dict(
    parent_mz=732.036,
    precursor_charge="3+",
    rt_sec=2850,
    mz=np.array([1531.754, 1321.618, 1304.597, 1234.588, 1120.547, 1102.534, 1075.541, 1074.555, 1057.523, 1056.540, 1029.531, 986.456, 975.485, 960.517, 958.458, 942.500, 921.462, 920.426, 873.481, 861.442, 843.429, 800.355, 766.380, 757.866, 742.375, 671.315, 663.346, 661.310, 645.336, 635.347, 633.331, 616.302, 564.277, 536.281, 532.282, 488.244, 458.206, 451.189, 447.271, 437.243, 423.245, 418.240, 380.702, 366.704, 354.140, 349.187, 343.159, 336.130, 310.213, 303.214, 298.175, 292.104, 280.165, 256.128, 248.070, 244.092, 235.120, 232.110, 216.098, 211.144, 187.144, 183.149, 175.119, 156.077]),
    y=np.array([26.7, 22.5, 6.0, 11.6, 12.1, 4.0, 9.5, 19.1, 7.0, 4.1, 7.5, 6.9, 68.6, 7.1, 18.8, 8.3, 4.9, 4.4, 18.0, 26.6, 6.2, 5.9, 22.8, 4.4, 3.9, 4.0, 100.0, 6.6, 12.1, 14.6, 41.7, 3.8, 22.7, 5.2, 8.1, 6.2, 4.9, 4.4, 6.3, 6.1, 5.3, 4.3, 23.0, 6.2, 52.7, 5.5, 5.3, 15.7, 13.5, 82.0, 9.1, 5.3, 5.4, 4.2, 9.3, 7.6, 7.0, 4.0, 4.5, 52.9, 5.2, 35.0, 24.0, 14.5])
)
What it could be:
1. TDHPLVPISC[+57.0215]VNEVTNDKR (prob. 99%)
Molecular formula: C92H152N28O32S
Share of listed intensity explained: 91%
Bond coverage: 16 of 18
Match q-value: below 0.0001
Observed mass: 2193.086 Da
Order taken from the database: T1-H3
Peaks accounted for:
| m/z | ion |
|---|---|
| 663.346 | b6 |
| 303.214 | y2 |
| 975.485 | y8 |
| 211.144 | PL internal |
| 354.140 | b3 |
| 633.331 | y5 |
| 183.149 | PL-CO internal |
| 1531.754 | y13 |
| 861.442 | y7 |
| 175.119 | y1 |
| 380.702 | b7 2+ |
| 766.380 | y13 2+ |
| 564.277 | b5 |
| 1321.618 | y11 |
| 1074.555 | y9 |
| 958.458 | y8-NH3 |
| 873.481 | b8 |
| 336.130 | b3-H2O |
| 635.347 | a6 |
| 310.213 | PLV internal |
| 645.336 | b6-H2O |
| 1120.547 | b10 |
| 1234.588 | y10 |
| 248.070 | SC[+57.0215] internal |
| 298.175 | PIS internal |
| 942.500 | b9-H2O |
| 532.282 | y4 |
| 244.092 | NE internal |
| 960.517 | b9 |
| 235.120 | HP internal |
| 1057.523 | y9-NH3 |
| 661.310 | y11 2+ |
| 447.271 | HPLV internal |
| 488.244 | y8 2+ |
| 366.704 | y6 2+ |
| 843.429 | y7-H2O |
| 437.243 | b8 2+ |
| 1304.597 | y11-NH3 |
| 280.165 | PIS-H2O internal |
| 343.159 | VNE internal |
| 536.281 | a5 |
| 458.206 | PISC[+57.0215] internal |
| 216.098 | TN internal |
| 451.189 | b4 |
| 757.866 | y13-NH3 2+ |
| 418.240 | y3 |
| 1056.540 | y9-H2O |
| 1102.534 | b10-H2O |
| 671.315 | PISC[+57.0215]VN internal |
| 616.302 | y5-NH3 |

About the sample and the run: Taxon: Dreissena polymorpha. The sample was digested using trypsin. Measurements were performed with Q Exactive as the instrument.